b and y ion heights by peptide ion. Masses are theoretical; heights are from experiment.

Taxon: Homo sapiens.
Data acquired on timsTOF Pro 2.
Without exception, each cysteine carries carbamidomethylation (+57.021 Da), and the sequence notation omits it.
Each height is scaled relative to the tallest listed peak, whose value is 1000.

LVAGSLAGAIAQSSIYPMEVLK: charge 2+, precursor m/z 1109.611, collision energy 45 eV
(359.265, 727) = y3
(612.372, 961) = b7
(669.393, 299) = b8
(716.401, 468) = y6
(740.430, 545) = b9
(853.514, 1000) = b10
(879.464, 559) = y7
(924.551, 545) = b11
(1294.671, 403) = y11
(1365.708, 506) = y12
(1502.821, 273) = b16

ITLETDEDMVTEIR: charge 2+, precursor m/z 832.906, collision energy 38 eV
(215.139, 322) = b2
(288.203, 1000) = y2
(328.223, 315) = b3
(417.246, 658) = y3
(457.266, 510) = b4
(518.293, 946) = y4
(558.313, 557) = b5
(617.362, 369) = y5
(673.340, 81) = b6
(748.402, 731) = y6
(802.383, 228) = b7
(863.429, 792) = y7
(917.410, 269) = b8
(992.472, 611) = y8
(1048.450, 389) = b9
(1107.499, 376) = y9
(1147.519, 235) = b10
(1208.546, 309) = y10
(1248.566, 295) = b11
(1337.589, 67) = y11
(1377.609, 67) = b12
(1450.673, 342) = y12
(1490.693, 309) = b13
(1551.721, 295) = y13

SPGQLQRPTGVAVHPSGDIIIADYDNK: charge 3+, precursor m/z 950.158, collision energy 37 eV
(596.825, 1000) = b12++
(654.273, 250) = y5
(714.889, 845) = b14++
(838.394, 167) = y7
(951.478, 845) = y8
(1062.582, 143) = b21++
(1098.100, 679) = b22++
(1291.712, 286) = b13
(1294.659, 500) = b25++
(1420.695, 440) = y13

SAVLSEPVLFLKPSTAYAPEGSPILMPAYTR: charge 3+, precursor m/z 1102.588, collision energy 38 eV
(258.145, 247) = b3
(371.229, 346) = b4
(439.230, 309) = y3
(458.261, 364) = b5
(574.810, 704) = y10++
(587.304, 716) = b6
(607.320, 389) = y5
(716.369, 1000) = y13++
(738.360, 62) = y6
(751.887, 593) = y14++
(783.425, 216) = b8
(833.419, 364) = y15++
(851.444, 302) = y7
(896.509, 340) = b9
(902.498, 296) = b17++
(938.017, 729) = b18++
(1011.504, 729) = y19++
(1043.577, 222) = b10
(1051.064, 296) = b20++
(1061.581, 216) = y9
(1075.551, 74) = y20++
(1079.575, 352) = b21++
(1123.091, 62) = b22++
(1148.613, 444) = y10
(1156.661, 296) = b11
(1205.627, 574) = y22++
(1205.635, 302) = y11
(1228.160, 309) = b24++
(1262.169, 228) = y23++
(1284.756, 290) = b12
(1350.222, 136) = b26++
(1360.230, 512) = y25++
(1431.730, 130) = y13
(1468.841, 216) = b14
(1502.767, 389) = y14

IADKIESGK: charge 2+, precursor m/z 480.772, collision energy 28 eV
(291.166, 362) = y3
(300.155, 271) = b3
(420.209, 616) = y4
(428.250, 593) = b4
(533.293, 531) = y5
(541.334, 311) = b5
(661.388, 373) = y6
(670.377, 232) = b6
(757.409, 339) = b7
(776.415, 1000) = y7
(814.430, 153) = b8
(847.452, 486) = y8

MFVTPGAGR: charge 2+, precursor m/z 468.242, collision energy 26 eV
(232.140, 27) = y2
(279.116, 235) = b2
(303.178, 17) = y3
(360.199, 28) = y4
(378.185, 67) = b3
(457.252, 1000) = y5
(479.232, 126) = b4
(558.299, 664) = y6
(576.285, 5) = b5
(657.368, 957) = y7
(804.436, 291) = y8

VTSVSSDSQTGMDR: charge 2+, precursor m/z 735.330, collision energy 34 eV
(288.155, 1000) = b3
(290.146, 149) = y2
(387.224, 776) = b4
(474.256, 537) = b5
(478.208, 836) = y4
(579.255, 940) = y5
(676.315, 731) = b7
(707.314, 567) = y6
(763.347, 821) = b8
(794.346, 567) = y7
(891.405, 791) = b9
(909.373, 970) = y8
(992.453, 179) = b10
(996.405, 925) = y9
(1049.475, 761) = b11
(1083.437, 672) = y10
(1182.505, 418) = y11
(1269.538, 1000) = y12

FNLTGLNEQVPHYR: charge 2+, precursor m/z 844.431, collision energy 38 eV
(262.119, 460) = b2
(338.182, 107) = y2
(375.203, 135) = b3
(475.241, 358) = y3
(476.250, 433) = b4
(533.272, 246) = b5
(572.294, 1000) = y4
(646.356, 433) = b6
(671.362, 153) = y5
(760.399, 288) = b7
(799.421, 237) = y6
(889.441, 130) = b8
(928.464, 321) = y7
(1017.500, 340) = b9
(1042.506, 567) = y8
(1116.568, 284) = b10
(1155.591, 163) = y9
(1212.612, 442) = y10
(1213.621, 205) = b11
(1313.660, 209) = y11

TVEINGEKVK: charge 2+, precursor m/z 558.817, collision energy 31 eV
(246.181, 119) = y2
(330.166, 182) = b3
(374.276, 58) = y3
(443.250, 226) = b4
(503.319, 233) = y4
(560.340, 352) = y5
(614.314, 27) = b6
(674.383, 551) = y6
(743.357, 95) = b7
(787.467, 600) = y7
(871.452, 87) = b8
(916.510, 1000) = y8
(970.520, 56) = b9
(1015.578, 58) = y9

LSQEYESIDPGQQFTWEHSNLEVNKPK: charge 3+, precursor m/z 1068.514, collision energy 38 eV
(458.225, 338) = b4
(621.288, 338) = b5
(750.330, 986) = b6
(950.447, 541) = b8
(1065.474, 324) = b9
(1070.035, 729) = y18++
(1127.548, 1000) = y19++
(1227.606, 338) = y21++

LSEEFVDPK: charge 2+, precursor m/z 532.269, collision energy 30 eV
(244.166, 444) = y2
(330.166, 178) = b3
(359.193, 248) = y3
(458.261, 221) = y4
(459.209, 465) = b4
(605.329, 716) = y5
(606.277, 109) = b5
(705.345, 187) = b6
(734.372, 208) = y6
(820.372, 205) = b7
(863.415, 613) = y7
(950.447, 1000) = y8

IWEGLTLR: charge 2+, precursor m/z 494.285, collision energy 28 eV
(288.203, 40) = y2
(300.171, 81) = b2
(389.251, 84) = y3
(429.213, 25) = b3
(502.335, 142) = y4
(559.356, 285) = y5
(688.399, 1000) = y6
(874.478, 402) = y7

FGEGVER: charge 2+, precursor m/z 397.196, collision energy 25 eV
(205.097, 149) = b2
(304.162, 66) = y2
(334.140, 75) = b3
(403.230, 71) = y3
(460.251, 200) = y4
(589.294, 293) = y5
(646.315, 1000) = y6

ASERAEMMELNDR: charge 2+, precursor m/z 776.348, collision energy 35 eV
(444.220, 95) = b4
(517.273, 86) = y4
(644.300, 41) = b6
(646.315, 51) = y5
(777.356, 1000) = y6
(906.381, 41) = b8
(908.396, 70) = y7
(1108.476, 26) = y9
(1377.577, 56) = b12